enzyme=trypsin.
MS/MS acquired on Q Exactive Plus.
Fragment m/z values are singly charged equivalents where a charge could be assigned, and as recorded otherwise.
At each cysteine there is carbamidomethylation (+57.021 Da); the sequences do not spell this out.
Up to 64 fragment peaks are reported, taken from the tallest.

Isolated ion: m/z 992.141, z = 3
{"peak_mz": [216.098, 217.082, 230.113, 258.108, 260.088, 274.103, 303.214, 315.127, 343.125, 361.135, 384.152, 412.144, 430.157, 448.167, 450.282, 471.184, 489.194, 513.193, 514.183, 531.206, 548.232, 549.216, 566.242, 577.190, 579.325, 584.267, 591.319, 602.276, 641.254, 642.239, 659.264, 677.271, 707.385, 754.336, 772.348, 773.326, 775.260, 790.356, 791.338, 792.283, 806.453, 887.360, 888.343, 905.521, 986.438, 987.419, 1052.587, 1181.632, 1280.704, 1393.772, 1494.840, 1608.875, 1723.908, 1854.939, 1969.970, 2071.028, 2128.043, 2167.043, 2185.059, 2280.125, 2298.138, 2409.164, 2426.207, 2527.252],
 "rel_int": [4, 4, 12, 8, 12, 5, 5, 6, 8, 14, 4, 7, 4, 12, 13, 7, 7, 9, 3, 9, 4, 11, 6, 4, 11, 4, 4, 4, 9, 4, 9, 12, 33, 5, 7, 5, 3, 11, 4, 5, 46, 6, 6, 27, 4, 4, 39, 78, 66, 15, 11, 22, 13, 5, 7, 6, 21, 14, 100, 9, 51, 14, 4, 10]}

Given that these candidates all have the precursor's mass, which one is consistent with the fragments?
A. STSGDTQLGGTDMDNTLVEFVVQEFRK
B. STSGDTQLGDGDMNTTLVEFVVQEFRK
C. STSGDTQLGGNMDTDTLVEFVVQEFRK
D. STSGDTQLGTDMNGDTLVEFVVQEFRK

Chosen: A (STSGDTQLGGTDMDNTLVEFVVQEFRK). Matching b and y ions: 26 for A, 21 for B, 22 for C and 21 for D.

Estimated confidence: 0.99
Peak assignments: y2 at 303.214, y3 at 450.282, y4 at 579.325, y5 at 707.385, y6 at 806.453, y7 at 905.521, y8 at 1052.587, y9 at 1181.632, y9++ at 591.319, y10 at 1280.704, y11 at 1393.772, y12 at 1494.840, y13 at 1608.875, y14 at 1723.908, y15 at 1854.939, y16 at 1969.970, y17 at 2071.028, y18 at 2128.043, y19 at 2185.059, y20 at 2298.138, y21 at 2426.207, y22 at 2527.252, b5 at 448.167, b6 at 549.216, b7 at 677.271, b8 at 790.356, y19-H2O at 2167.043, y20-H2O at 2280.125, y21-NH3 at 2409.164, b3-H2O at 258.108, b4-H2O at 315.127, b5-H2O at 430.157, b6-H2O at 531.206, b7-H2O at 659.264, b8-H2O at 772.348, b8-NH3 at 773.326, internal-NT at 216.098, internal-DT at 217.082, internal-TQ at 230.113, internal-SGD at 260.088, internal-GDT at 274.103, internal-TSGD at 361.135